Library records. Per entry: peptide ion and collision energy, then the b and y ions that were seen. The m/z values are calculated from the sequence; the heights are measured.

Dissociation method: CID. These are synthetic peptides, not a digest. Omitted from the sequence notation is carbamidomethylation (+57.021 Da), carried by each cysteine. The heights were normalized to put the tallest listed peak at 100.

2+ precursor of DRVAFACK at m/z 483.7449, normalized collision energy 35
147.113	4	y1
263.128	1	y4(2+)
272.135	5	b2
298.647	1	y5(2+)
307.143	8	y2
330.677	3	b6(2+)
371.204	1	b3
378.181	6	y3
410.692	1	b7(2+)
426.231	100	y7(2+)
442.241	4	b4
525.249	4	y4
589.309	9	b5
596.286	3	y5
660.346	26	b6
695.354	6	y6
820.377	21	b7

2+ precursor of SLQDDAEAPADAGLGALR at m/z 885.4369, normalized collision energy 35
288.203	1	y2
329.182	1	b3
359.240	2	y3
416.262	4	y4
422.238	1	y9(2+)
444.209	1	b4
506.283	1	y11(2+)
529.346	2	y5
559.236	3	b5
586.367	8	y6
606.323	1	y13(2+)
630.273	5	b6
657.404	7	y7
721.350	1	y15(2+)
759.316	11	b7
772.431	5	y8
785.379	10	y16(2+)
830.353	30	b8
841.921	1	y17(2+)
843.468	1	y9
927.405	1	b9
940.521	100	y10
998.443	2	b10
1011.558	43	y11
1113.469	3	b11
1140.601	16	y12
1184.507	4	b12
1211.638	7	y13
1241.528	1	b13
1326.665	3	y14
1354.612	3	b14
1411.634	1	b15
1441.692	4	y15
1482.671	2	b16
1569.750	1	y16
1595.755	2	b17

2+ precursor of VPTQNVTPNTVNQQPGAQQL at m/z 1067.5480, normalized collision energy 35
388.219	2	y3
426.235	1	b4
459.256	1	y4
516.278	1	y5
540.278	6	b5
613.330	100	y6
639.346	16	b6
740.394	32	b7
741.389	20	y7
837.446	1	b8
869.448	7	y8
951.489	8	b9
983.490	57	y9
1052.537	5	b10
1082.559	2	y10
1151.605	52	b11
1183.607	6	y11
1265.648	8	b12
1297.650	1	y12
1393.707	17	b13
1394.702	65	y13
1495.750	26	y14
1521.766	97	b14
1594.818	1	y15
1618.818	1	b15
1675.840	1	b16
1708.861	1	y16
1746.877	8	b17
1836.920	1	y17
1874.936	5	b18

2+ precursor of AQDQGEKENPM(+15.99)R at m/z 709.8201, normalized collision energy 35
315.130	24	b3
322.154	3	y2
395.697	36	y6(2+)
419.207	19	y3
460.219	2	y7(2+)
533.250	49	y4
552.759	87	y9(2+)
662.293	43	y5
674.302	100	y11(2+)
790.388	44	y6
886.390	41	b8
919.430	12	y7
976.452	42	y8
1000.433	48	b9
1104.510	3	y9
1219.537	17	y10
1244.521	9	b11

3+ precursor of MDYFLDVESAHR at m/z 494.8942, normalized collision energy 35
175.119	1	y1
192.111	1	y3(2+)
235.627	1	y4(2+)
247.075	12	b2
300.148	1	y5(2+)
312.178	2	y2
349.683	6	y6(2+)
383.215	1	y3
407.196	4	y7(2+)
410.138	4	b3
463.738	18	y8(2+)
470.247	6	y4
537.272	26	y9(2+)
557.206	1	b4
599.290	4	y5
618.804	59	y10(2+)
670.291	1	b5
676.318	100	y11(2+)
698.358	2	y6
785.317	3	b6
813.385	2	y7
884.386	1	b7
926.469	1	y8
1013.428	1	b8
1073.537	1	y9
1100.460	1	b9

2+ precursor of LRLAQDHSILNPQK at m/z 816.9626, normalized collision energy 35
270.192	1	b2
275.171	1	y2
372.224	36	y3
383.277	1	b3
400.237	1	y7(2+)
417.733	1	b7(2+)
454.314	3	b4
461.249	3	b8(2+)
486.267	16	y4
517.791	2	b9(2+)
574.333	8	b10(2+)
582.372	8	b5
590.309	1	y10(2+)
599.351	13	y5
631.354	26	b11(2+)
679.881	12	b12(2+)
682.370	1	y12(2+)
697.399	100	b6
712.435	6	y6
743.910	27	b13(2+)
760.421	4	y13(2+)
799.467	55	y7
834.458	10	b7
921.490	6	b8
936.526	62	y8
1034.574	20	b9
1051.553	3	y9
1147.658	39	b10
1179.612	1	y10
1250.649	1	y11
1261.701	84	b11
1358.754	1	b12
1363.733	4	y12
1486.812	1	b13

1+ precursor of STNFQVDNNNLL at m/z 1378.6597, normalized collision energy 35
450.198	1	b4
473.272	1	y4
578.257	2	b5
587.315	2	y5
677.325	11	b6
702.342	7	y6
792.352	8	b7
801.410	11	y7
906.395	7	b8
929.469	11	y8
1020.438	12	b9
1076.537	9	y9
1134.481	18	b10
1190.580	10	y10
1247.565	100	b11
1291.628	3	y11

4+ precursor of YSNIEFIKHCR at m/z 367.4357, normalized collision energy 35
158.074	1	y3(3+)
168.078	1	y2(2+)
175.119	1	y1
200.773	2	y4(3+)
236.608	1	y3(2+)
238.467	2	y5(3+)
251.103	4	b2
287.490	19	y6(3+)
300.655	5	y4(2+)
335.150	4	y2
357.197	24	y5(2+)
365.146	1	b3
368.199	1	y8(3+)
378.198	3	b9(3+)
406.213	15	y9(3+)
430.732	100	y6(2+)
431.541	68	b10(3+)
435.224	38	y10(3+)
472.209	8	y3
478.230	27	b4
495.253	30	y7(2+)
498.263	1	b8(2+)
551.795	5	y8(2+)
600.303	2	y4
607.272	4	b5
713.388	1	y5
754.341	1	b6
860.456	1	y6

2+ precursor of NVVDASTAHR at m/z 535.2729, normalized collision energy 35
175.119	9	y1
214.119	29	b2
286.151	2	y5(2+)
312.178	11	y2
313.187	29	b3
321.670	6	y6(2+)
379.183	4	y7(2+)
383.215	13	y3
428.717	91	y8(2+)
448.217	1	b9(2+)
478.251	5	y9(2+)
484.263	15	y4
499.251	13	b5
571.295	29	y5
586.283	4	b6
642.332	40	y6
687.331	2	b7
757.359	84	y7
758.368	29	b8
856.427	100	y8
895.427	11	b9
955.496	1	y9

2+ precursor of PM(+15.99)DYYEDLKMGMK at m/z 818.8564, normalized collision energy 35
245.095	10	b2
278.153	3	y2
335.175	17	y3
354.201	5	y6(2+)
360.122	33	b3
411.714	8	y7(2+)
466.215	67	y4
476.236	4	y8(2+)
523.186	29	b4
586.252	3	b9(2+)
594.310	32	y5
686.249	27	b5
696.812	24	y11(2+)
707.394	100	y6
745.804	18	b12(2+)
770.330	48	y12(2+)
822.421	4	y7
930.319	55	b7
951.464	68	y8
1043.403	14	b8
1114.527	64	y9
1171.498	18	b9
1277.590	51	y10
1302.538	13	b10
1359.560	3	b11
1392.617	63	y11
1490.600	13	b12
1539.653	2	y12

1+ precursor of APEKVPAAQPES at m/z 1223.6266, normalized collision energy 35
426.235	2	b4
460.204	1	y4
525.303	8	b5
531.241	1	y5
602.278	1	y6
622.356	1	b6
693.393	8	b7
699.331	72	y7
764.430	22	b8
798.399	10	y8
892.489	100	b9
926.494	22	y9
989.541	2	b10
1055.537	13	y10
1118.584	27	b11
1152.589	1	y11

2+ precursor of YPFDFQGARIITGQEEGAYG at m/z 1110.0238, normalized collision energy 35
367.161	1	y4
408.192	2	b3
496.204	4	y5
523.219	14	b4
598.298	1	b10(2+)
625.246	7	y6
670.287	6	b5
705.364	1	b12(2+)
711.355	2	y14(2+)
753.305	5	y7
775.384	1	y15(2+)
797.904	5	b14(2+)
798.346	14	b6
810.326	6	y8
848.918	3	y16(2+)
855.367	10	b7
862.426	12	b15(2+)
906.432	2	y17(2+)
911.374	26	y9
926.947	30	b16(2+)
955.458	9	b17(2+)
990.976	67	b18(2+)
1024.458	14	y10
1028.492	16	y19(2+)
1072.508	66	b19(2+)
1082.505	19	b9
1137.542	2	y11
1195.589	23	b10
1293.643	17	y12
1308.674	100	b11
1364.680	9	y13
1409.721	37	b12
1421.702	25	y14
1466.743	11	b13
1549.760	10	y15
1594.801	21	b14
1696.829	15	y16
1723.844	15	b15
1811.856	8	y17
1852.886	4	b16
1909.908	1	b17
1958.924	3	y18
1980.945	1	b18

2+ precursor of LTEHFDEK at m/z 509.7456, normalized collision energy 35
147.113	1	y1
215.139	3	b2
241.124	2	b4(2+)
276.155	41	y2
338.158	2	y5(2+)
344.182	1	b3
391.182	2	y3
402.680	5	y6(2+)
436.693	1	b7(2+)
453.204	16	y7(2+)
481.241	5	b4
538.251	6	y4
628.309	2	b5
675.310	13	y5
743.336	100	b6
804.352	17	y6
872.378	8	b7
905.400	4	y7